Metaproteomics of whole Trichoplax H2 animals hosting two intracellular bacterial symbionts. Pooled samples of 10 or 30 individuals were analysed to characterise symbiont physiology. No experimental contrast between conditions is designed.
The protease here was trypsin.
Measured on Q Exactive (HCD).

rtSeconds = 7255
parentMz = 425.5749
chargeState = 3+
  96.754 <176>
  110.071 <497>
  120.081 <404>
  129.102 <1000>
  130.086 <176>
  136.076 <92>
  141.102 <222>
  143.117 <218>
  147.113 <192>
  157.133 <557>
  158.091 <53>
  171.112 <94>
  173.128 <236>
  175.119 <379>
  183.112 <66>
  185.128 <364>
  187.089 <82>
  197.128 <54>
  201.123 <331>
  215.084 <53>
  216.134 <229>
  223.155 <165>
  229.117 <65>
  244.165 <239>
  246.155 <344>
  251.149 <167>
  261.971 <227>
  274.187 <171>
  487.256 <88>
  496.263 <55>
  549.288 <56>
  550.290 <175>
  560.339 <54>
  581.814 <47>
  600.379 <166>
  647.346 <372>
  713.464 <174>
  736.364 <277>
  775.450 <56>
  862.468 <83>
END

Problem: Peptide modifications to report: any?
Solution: None.

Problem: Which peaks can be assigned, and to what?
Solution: y1 +R (175.119) | y2 +V (274.187) | y4 +FE (550.290) | y5 +P (647.346) | y6 +K (775.450) | y7 +S (862.468) | y8²⁺ +E (496.263) | b2 +LA (185.128) | y1-NH3 (158.091) | y8-H2O²⁺ (487.256) | a2 (157.133) | immonium F (120.081)

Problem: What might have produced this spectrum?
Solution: LAVESKPFEVR
P(correct): 99%